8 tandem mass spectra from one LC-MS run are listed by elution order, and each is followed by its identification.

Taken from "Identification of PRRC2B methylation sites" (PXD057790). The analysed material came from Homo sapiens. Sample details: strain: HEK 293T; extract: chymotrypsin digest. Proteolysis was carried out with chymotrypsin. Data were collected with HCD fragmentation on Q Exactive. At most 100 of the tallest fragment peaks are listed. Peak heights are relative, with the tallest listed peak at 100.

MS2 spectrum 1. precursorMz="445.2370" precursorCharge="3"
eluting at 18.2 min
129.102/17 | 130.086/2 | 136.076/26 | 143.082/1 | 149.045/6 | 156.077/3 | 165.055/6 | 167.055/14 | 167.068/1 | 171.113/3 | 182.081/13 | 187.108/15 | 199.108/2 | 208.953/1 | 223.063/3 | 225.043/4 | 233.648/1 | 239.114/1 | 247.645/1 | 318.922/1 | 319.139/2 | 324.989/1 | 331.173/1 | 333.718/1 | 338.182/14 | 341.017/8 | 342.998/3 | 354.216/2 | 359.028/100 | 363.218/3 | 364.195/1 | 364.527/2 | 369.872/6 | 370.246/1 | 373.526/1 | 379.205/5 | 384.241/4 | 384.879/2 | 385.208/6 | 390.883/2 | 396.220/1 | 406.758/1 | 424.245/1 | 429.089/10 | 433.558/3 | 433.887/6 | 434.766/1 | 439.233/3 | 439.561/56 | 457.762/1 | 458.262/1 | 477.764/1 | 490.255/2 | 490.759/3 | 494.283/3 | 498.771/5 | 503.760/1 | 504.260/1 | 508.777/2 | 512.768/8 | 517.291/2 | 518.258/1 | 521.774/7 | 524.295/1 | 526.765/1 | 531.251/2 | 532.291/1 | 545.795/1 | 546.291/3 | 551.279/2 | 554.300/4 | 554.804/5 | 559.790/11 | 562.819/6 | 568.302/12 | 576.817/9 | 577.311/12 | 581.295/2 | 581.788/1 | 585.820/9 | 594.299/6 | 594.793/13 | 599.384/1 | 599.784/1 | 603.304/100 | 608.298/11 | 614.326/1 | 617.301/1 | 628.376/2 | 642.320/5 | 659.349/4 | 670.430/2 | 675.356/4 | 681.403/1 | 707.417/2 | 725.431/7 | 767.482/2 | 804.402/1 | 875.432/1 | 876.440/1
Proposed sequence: KSSRAEVRTHY 0.99
Explained intensity: 45%
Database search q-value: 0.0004
Measured neutral mass: 1332.689 Da
Peak identities: 603.304 (y10++), 439.561 (parent-NH3+++), 136.076 (immonium Y), 338.182 (y5++), 594.793 (y10-NH3++), 182.081 (y1+), 568.302 (b10-NH3++), 559.790 (y9++), 576.817 (b10++), 594.299 (y10-H2O++), 642.320 (b6-NH3+), 659.349 (b6+), 675.356 (y5+), 439.233 (parent-H2O+++), 494.283 (int. VRTH), 199.108 (b2-NH3+), 551.279 (y9-NH3++), 319.139 (y2+), 239.114 (int. TH), 373.526 (y9+++), 876.440 (y7+ 13C), 875.432 (y7+), 457.762 (b8++), 143.082 (b3-H2O++), 804.402 (y6+), 331.173 (int. SSR)

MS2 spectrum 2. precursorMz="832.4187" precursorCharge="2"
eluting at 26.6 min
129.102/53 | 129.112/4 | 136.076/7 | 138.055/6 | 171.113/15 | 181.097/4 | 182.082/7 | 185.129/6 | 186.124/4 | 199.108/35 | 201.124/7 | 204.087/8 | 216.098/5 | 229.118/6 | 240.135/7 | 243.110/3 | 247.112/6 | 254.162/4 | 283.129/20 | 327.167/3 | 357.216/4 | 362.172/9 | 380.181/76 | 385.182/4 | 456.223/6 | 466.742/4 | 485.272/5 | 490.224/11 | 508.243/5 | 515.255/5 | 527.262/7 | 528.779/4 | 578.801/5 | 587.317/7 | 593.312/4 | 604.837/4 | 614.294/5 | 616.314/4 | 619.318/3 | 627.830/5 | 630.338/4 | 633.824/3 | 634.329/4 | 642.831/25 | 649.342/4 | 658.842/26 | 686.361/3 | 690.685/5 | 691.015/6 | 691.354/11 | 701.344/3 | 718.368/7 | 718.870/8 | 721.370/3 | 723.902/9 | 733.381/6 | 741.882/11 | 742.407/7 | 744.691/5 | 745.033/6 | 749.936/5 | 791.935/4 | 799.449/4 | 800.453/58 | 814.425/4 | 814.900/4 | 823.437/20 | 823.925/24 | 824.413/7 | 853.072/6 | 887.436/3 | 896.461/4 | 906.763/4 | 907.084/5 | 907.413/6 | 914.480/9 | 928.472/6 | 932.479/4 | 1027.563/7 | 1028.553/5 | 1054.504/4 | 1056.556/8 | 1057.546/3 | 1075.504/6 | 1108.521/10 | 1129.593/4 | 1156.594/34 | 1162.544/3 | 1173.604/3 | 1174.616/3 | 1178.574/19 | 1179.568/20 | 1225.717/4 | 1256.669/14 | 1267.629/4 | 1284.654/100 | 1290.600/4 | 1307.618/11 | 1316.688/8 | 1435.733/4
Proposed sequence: VEKQASRDLEQPTY 0.99
Explained intensity: 53%
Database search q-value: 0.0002
Protein: Tight junction protein 1 (TJP1, Q07157)
Measured neutral mass: 1662.823 Da
Peak identities: 1284.654 (b11+), 380.181 (y3+), 199.108 (int. PT), 1156.594 (b10+), 642.831 (b11++), 283.129 (y2+), 1179.568 (y10+), 171.113 (int. PT-CO), 1256.669 (a11+), 691.354 (b12++), 1307.618 (y11+), 741.882 (b13++), 490.224 (y4-H2O+), 1108.521 (y9+), 362.172 (y3-H2O+), 914.480 (b8+), 718.870 (y12++ 13C), 1027.563 (b9+), 718.368 (y12++), 182.082 (y1+), 201.124 (a2+), 136.076 (immonium Y), 733.381 (b13-NH3++), 229.118 (b2+), 485.272 (b4+), 578.801 (b10++), 508.243 (y4+), 357.216 (b3+), 799.449 (b7+), 1290.600 (y11-NH3+), 896.461 (b8-H2O+), 1267.629 (b11-NH3+), 181.097 (int. PT-H2O), 634.329 (b11-NH3++), 1435.733 (y12+), 633.824 (b11-H2O++), 1162.544 (y10-NH3+), 327.167 (int. QPT)

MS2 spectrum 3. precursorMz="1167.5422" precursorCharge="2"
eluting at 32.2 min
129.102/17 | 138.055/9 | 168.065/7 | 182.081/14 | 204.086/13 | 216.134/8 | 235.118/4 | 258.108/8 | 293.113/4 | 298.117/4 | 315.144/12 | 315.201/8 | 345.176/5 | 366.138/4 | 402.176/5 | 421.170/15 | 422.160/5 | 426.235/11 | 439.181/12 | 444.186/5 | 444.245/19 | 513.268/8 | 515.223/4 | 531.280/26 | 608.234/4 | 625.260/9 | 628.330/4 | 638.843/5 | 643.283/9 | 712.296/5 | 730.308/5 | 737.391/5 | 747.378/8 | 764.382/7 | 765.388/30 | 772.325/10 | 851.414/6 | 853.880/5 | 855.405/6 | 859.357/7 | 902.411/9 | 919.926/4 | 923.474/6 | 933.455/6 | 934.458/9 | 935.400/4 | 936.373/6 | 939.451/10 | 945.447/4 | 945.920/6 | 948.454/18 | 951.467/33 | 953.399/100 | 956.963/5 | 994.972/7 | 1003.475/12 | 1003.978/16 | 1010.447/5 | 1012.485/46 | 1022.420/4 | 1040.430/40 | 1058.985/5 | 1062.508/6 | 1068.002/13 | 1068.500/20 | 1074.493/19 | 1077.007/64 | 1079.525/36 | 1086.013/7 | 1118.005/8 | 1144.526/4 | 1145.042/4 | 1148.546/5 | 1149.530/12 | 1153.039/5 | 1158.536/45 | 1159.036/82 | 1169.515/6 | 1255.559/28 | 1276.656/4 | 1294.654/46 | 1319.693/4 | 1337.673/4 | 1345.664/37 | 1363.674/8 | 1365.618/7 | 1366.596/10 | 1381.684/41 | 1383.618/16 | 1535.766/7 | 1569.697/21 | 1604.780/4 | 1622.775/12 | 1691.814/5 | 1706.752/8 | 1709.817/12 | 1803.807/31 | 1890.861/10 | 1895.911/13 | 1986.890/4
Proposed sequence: VSKESPHWQSKSPGSSWQEY 0.99
Explained intensity: 83%
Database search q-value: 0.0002
Protein: Protein PRRC2B (PRRC2B, Q5JSZ5)
Measured neutral mass: 2333.070 Da
Peak identities: 953.399 (y8+), 1159.036 (parent-NH3++), 1077.007 (b19++), 1294.654 (b11+), 1012.485 (b18++), 1158.536 (parent-H2O++), 1381.684 (b12+), 1040.430 (y9+), 1079.525 (b9+), 951.467 (b8+), 1803.807 (y15+), 765.388 (b7+), 1255.559 (y11+), 531.280 (b5+), 1569.697 (y13+), 1068.500 (b19-NH3++), 444.245 (b4+), 1074.493 (y18++), 948.454 (b17++), 1383.618 (y12+), 1003.978 (b18-NH3++), 421.170 (y3-H2O+), 182.081 (y1+), 1068.002 (b19-H2O++), 1895.911 (b17+), 1149.530 (b10-NH3+), 439.181 (y3+), 1003.475 (b18-H2O++), 315.144 (int. WQ), 1709.817 (b16+), 426.235 (b4-H2O+), 1366.596 (y12-NH3+), 939.451 (b17-H2O++), 625.260 (y4+), 643.283 (int. PGSSWQ), 902.411 (y15++), 747.378 (b7-H2O+), 216.134 (int. SK), 1706.752 (y14+), 315.201 (b3+), 258.108 (int. QE), 513.268 (b5-H2O+), 1363.674 (b12-H2O+), 1118.005 (y19++), 1535.766 (b14+), 764.382 (int. PHWQSK), 1365.618 (y12-H2O+), 945.920 (y16++), 933.455 (b8-H2O+), 923.474 (a8+), 1062.508 (b9-NH3+), 936.373 (y8-NH3+), 737.391 (a7+), 853.880 (y14++), 712.296 (y5+), 1691.814 (b16-H2O+), 345.176 (int. SKE), 1148.546 (b10-H2O+), 444.186 (int. WQE), 422.160 (y3-NH3+), 1010.447 (y17++), 402.176 (int. WQS), 608.234 (y4-NH3+), 1604.780 (b15-H2O+), 293.113 (y2-H2O+), 235.118 (int. PH), 515.223 (int. PGSSW), 1022.420 (y9-H2O+), 628.330 (b6+)

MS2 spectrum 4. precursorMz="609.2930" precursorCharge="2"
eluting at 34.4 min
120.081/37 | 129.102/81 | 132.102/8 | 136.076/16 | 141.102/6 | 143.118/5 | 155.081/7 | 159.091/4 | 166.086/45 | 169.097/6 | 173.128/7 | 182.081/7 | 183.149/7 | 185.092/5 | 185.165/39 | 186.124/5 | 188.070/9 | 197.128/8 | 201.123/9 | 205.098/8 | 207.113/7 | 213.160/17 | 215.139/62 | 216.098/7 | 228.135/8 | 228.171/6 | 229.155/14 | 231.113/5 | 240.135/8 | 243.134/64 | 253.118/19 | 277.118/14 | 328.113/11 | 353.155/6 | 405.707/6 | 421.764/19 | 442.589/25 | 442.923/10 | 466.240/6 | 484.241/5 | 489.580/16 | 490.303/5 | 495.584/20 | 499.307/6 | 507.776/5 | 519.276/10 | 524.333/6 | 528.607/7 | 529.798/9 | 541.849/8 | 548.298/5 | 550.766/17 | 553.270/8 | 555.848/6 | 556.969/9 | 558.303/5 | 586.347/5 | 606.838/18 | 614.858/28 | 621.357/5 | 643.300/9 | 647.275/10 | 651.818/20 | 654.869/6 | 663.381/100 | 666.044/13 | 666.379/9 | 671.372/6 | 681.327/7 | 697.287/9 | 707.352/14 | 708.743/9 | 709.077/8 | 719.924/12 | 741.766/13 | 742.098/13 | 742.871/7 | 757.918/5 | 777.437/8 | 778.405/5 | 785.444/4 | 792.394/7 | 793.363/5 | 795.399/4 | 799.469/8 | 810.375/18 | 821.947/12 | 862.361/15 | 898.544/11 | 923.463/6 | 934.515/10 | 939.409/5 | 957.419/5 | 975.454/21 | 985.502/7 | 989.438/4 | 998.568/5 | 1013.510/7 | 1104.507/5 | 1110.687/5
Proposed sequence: LEISQHSQEF 0.99
Explained intensity: 23%
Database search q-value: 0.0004
Protein: tRNA methyltransferase 10 homolog C (TRMT10C, Q7L0Y3)
Measured neutral mass: 1216.571 Da
Peak identities: 243.134 (b2+), 215.139 (a2+), 166.086 (y1+), 120.081 (immonium F), 975.454 (y8+), 862.361 (y7+), 277.118 (y2-H2O+), 647.275 (y5+), 466.240 (int. ISQH), 923.463 (b8+), 353.155 (int. SQH), 1104.507 (y9+), 795.399 (b7+)

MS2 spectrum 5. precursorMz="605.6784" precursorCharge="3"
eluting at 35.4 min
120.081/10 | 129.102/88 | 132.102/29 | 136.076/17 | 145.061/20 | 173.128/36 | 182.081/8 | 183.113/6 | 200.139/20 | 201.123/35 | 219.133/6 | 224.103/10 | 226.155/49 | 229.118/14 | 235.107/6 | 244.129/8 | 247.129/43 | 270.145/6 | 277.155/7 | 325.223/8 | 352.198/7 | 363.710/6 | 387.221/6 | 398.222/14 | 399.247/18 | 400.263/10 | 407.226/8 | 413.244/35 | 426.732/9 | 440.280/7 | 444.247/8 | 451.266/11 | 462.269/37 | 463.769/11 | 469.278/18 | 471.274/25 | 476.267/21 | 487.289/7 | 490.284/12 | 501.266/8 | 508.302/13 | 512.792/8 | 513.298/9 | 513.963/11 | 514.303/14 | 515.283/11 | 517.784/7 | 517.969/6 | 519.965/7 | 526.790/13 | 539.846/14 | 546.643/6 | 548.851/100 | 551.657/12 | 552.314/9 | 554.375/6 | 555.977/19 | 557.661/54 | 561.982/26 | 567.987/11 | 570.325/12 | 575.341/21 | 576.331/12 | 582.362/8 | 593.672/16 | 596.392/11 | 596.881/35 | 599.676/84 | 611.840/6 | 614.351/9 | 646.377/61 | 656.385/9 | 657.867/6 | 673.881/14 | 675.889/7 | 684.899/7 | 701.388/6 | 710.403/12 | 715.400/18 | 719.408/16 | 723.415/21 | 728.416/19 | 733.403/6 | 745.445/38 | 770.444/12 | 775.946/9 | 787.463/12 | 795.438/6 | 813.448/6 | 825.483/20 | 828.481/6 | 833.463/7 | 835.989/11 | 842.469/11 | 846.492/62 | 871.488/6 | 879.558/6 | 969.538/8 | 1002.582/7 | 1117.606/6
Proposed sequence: GSPKVTKDGVTVAKSIDL 0.99
Explained intensity: 55%
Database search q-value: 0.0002
Protein: 60 kDa heat shock protein, mitochondrial (HSPD1, P10809)
Measured neutral mass: 1814.013 Da
Peak identities: 599.676 (parent-H2O+++), 846.492 (y8+), 646.377 (y6+), 557.661 (y16+++), 226.155 (int. PK), 247.129 (y2+), 745.445 (y7+), 173.128 (int. VT-CO), 201.123 (int. VT), 132.102 (y1+), 476.267 (b10-H2O++), 575.341 (y5+), 723.415 (y14++), 145.061 (b2+), 200.139 (int. AK), 728.416 (b15++), 469.278 (b5+), 719.408 (b15-H2O++), 398.222 (b8-H2O++), 229.118 (y2-H2O+), 673.881 (y13++), 526.790 (b11-H2O++), 570.325 (b6+), 787.463 (y15++), 576.331 (b12-H2O++), 451.266 (b5-H2O+), 835.989 (y16++), 842.469 (b17++), 224.103 (b3-H2O+), 426.732 (b9-H2O++), 775.946 (b16-H2O++), 614.351 (y12-H2O++), 552.314 (b6-H2O+), 444.247 (int. VTKD), 969.538 (b10+), 407.226 (b8++), 325.223 (int. PKV), 244.129 (int. KD), 352.198 (b4-H2O+), 277.155 (b6-NH3++), 1002.582 (y10+), 833.463 (b17-H2O++), 675.889 (b14-H2O++), 684.899 (b14++), 795.438 (b8-H2O+), 611.840 (b13-H2O++), 1117.606 (y11+), 828.481 (y8-H2O+), 813.448 (b8+), 183.113 (int. VT-H2O)

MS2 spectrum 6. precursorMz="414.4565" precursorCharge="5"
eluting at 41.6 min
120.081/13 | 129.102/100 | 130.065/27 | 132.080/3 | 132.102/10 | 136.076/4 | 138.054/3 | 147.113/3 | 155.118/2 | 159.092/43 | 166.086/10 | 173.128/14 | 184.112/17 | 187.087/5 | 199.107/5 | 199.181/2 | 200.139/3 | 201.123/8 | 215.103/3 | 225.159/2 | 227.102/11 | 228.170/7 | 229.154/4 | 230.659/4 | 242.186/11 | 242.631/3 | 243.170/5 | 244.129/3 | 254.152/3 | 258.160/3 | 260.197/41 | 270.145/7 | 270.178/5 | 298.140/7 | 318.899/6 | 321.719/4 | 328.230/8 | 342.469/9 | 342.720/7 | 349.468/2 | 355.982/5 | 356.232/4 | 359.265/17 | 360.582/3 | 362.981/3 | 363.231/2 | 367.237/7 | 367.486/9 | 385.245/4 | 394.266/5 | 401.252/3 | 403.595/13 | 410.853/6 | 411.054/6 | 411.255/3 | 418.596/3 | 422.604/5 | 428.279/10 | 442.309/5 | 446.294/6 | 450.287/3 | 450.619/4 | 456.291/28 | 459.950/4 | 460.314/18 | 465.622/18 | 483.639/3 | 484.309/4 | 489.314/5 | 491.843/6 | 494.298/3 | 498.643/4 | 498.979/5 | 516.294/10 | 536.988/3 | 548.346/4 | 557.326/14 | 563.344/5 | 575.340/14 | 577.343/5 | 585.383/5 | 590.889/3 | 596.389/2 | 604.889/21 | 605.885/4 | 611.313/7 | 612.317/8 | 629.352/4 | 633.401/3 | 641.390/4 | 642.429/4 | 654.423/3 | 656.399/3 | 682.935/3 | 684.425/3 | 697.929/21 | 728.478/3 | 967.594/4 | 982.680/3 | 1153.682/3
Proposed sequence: LKKSGKLKVPEWVDTVKL 0.99
Explained intensity: 39%
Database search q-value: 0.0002
Protein: Small ribosomal subunit protein eS19 (RPS19, P39019)
Measured neutral mass: 2067.246 Da
Peak identities: 159.092 (immonium W), 260.197 (y2+), 697.929 (b12++), 604.889 (b11++), 465.622 (b12+++), 460.314 (y4+), 359.265 (y3+), 557.326 (y5-H2O+), 575.340 (y5+), 403.595 (b11+++), 242.186 (b2+), 132.102 (y1+), 328.230 (b9+++), 491.843 (b9++), 411.054 (parent-NH3^5), 410.853 (parent-H2O^5), 442.309 (b8++), 243.170 (y2-NH3+), 498.979 (b13+++ 13C), 321.719 (b6++), 642.429 (b6+), 230.659 (y4++), 498.643 (b13+++), 536.988 (b14+++), 656.399 (y6-H2O+), 411.255 (parent-NH3^5 13C), 401.252 (int. KKSG), 360.582 (b10+++), 982.680 (b9+), 225.159 (b2-NH3+)

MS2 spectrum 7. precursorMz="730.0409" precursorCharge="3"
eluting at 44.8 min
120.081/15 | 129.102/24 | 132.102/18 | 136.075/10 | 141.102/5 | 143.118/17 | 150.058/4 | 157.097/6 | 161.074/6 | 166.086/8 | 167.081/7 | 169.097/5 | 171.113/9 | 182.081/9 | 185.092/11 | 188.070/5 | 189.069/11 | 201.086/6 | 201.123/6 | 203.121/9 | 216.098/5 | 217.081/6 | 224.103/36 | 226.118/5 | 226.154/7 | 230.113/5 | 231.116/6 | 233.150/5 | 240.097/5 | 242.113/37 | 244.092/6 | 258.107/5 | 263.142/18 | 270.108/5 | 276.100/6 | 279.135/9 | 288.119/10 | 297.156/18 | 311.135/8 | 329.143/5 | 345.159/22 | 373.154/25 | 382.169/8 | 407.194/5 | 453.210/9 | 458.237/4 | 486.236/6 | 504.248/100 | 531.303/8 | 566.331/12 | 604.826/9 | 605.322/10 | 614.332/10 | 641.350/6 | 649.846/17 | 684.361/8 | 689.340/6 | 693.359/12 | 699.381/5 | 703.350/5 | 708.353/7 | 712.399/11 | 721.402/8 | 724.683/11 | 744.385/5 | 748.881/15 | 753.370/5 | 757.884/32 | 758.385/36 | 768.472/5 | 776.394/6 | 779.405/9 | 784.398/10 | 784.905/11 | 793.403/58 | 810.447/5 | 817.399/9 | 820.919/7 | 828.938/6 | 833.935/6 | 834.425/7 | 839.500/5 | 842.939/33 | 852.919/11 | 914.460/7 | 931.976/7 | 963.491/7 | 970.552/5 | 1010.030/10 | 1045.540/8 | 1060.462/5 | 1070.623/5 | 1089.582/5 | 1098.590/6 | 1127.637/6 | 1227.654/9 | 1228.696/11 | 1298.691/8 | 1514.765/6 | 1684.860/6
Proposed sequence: AVKIRAEAMQEASEAVPSGML 0.99
Explained intensity: 62%
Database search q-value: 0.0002
Protein: Malonyl-CoA-acyl carrier protein transacylase, mitochondrial (MCAT, Q8IVS2)
Measured neutral mass: 2187.101 Da
Peak identities: 504.248 (y5+), 793.403 (b15++), 242.113 (int. PSG), 758.385 (b14++ 13C), 224.103 (int. PSG-H2O), 842.939 (b16++), 757.884 (b14++), 373.154 (int. PSGM), 132.102 (y1+), 263.142 (y2+), 649.846 (b12++), 143.118 (a2+), 748.881 (b14-H2O++), 693.359 (b13++), 185.092 (int. PS), 784.905 (b15-H2O++ 13C), 189.069 (int. GM), 614.332 (b11++), 288.119 (int. EAS), 605.322 (b11-H2O++), 784.398 (b15-H2O++), 1227.654 (b11+), 171.113 (b2+), 1298.691 (b12+), 311.135 (int. QEA-H2O), 684.361 (b13-H2O++), 834.425 (b16-NH3++), 167.081 (int. PS-H2O), 963.491 (b19++), 276.100 (int. SGM), 161.074 (int. GM-CO), 1514.765 (b14+), 157.097 (int. PS-CO), 217.081 (int. SE), 1684.860 (b16+), 833.935 (b16-H2O++), 486.236 (y5-H2O+), 201.086 (int. AE), 141.102 (b3-H2O++), 768.472 (b7+), 839.500 (b8+), 230.113 (int. QE-CO), 329.143 (int. QEA), 258.107 (int. QE), 970.552 (b9+), 240.097 (int. QE-H2O), 407.194 (y4+), 270.108 (int. EAS-H2O)

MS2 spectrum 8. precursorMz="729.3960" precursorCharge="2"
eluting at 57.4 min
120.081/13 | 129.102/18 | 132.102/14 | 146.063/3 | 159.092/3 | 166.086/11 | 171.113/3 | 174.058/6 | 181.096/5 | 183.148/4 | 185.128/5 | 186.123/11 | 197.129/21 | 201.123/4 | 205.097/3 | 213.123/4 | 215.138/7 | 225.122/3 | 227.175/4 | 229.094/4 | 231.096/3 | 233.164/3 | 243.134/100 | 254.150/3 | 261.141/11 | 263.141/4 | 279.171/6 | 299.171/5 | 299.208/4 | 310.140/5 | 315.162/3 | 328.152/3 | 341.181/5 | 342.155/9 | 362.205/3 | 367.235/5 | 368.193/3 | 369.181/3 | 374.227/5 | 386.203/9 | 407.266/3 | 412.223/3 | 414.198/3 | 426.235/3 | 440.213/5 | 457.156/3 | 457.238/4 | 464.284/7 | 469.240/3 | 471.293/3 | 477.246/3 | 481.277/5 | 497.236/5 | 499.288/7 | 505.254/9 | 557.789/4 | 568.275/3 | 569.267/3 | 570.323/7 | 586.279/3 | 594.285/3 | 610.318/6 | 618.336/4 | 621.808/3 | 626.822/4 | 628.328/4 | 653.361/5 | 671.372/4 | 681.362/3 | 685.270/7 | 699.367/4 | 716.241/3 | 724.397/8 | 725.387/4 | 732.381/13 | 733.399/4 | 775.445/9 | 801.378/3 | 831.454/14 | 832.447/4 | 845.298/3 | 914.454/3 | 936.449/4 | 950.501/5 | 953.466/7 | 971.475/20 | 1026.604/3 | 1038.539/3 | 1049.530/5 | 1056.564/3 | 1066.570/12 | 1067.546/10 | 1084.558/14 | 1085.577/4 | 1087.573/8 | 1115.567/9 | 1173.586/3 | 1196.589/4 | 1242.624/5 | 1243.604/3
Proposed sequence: IANSLATAGDGLIEL 0.99
Explained intensity: 38%
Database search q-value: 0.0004
Protein: Prohibitin 1 (PHB1, P35232)
Measured neutral mass: 1456.777 Da
Peak identities: 243.134 (y2-H2O+), 971.475 (b11+), 132.102 (y1+), 1084.558 (b12+), 261.141 (y2+), 1067.546 (b12-NH3+), 386.203 (b4+), 724.397 (b8-H2O+), 499.288 (b5+), 953.466 (b11-H2O+), 570.323 (b6+), 481.277 (b5-H2O+), 374.227 (y3+), 185.128 (b2+), 299.171 (b3+), 653.361 (b7-H2O+), 725.387 (b8-NH3+), 671.372 (b7+), 368.193 (b4-H2O+), 471.293 (a5+), 1056.564 (a12+), 914.454 (b10+), 369.181 (b4-NH3+)